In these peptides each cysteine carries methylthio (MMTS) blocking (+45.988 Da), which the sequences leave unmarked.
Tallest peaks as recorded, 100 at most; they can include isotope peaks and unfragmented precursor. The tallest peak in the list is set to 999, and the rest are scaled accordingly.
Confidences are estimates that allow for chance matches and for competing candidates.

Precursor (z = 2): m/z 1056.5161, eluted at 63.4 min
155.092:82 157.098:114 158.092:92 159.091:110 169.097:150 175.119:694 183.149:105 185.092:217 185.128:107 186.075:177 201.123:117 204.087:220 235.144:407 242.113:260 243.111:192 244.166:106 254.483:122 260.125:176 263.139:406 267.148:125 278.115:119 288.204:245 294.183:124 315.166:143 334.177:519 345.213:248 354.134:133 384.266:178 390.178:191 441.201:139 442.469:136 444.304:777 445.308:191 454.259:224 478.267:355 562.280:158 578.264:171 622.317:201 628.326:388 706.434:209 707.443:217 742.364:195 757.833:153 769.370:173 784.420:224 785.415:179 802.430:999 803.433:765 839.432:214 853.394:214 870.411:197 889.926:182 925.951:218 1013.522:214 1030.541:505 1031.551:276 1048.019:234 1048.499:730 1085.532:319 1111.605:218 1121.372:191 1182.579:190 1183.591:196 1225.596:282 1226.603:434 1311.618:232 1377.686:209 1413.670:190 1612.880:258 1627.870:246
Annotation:
mz,ion
175.12,y1+
444.30,y3+
802.43,y6+
1030.54,y8+
889.93,y14++
263.14,b2+
334.18,b3+
870.41,b7+
158.09,y1-NH3+
784.42,y6-H2O+
1013.52,y8-NH3+
1225.60,y10-NH3+
853.39,b7-NH3+
235.14,a2+
390.18,internal-FNQ
441.20,internal-PDID
159.09,immonium W
445.31,y3+ isotope
803.43,y6+ isotope
1031.55,y8+ isotope
Potential peptides:
1) YVAFFNQPDIDGWDIRR | 0.99
Molecular formula: C98H138N26O27
Calculated monoisotopic mass: 2111.0225 Da
Explained intensity: 42%
Cleavages seen: 7 of 16
Measured neutral mass: 2111.018 Da
Order not shown by the fragments: Y1-V2, F4-Q7, P8-D9, I10-D11, G12-D14, I15-R16

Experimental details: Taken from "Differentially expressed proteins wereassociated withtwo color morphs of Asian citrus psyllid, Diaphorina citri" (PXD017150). This one is from Diaphorina citri. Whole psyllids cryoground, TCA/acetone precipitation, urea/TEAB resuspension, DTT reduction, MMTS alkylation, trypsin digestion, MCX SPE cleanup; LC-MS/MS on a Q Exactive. Protease for the digest: trypsin. Instrument: Q Exactive.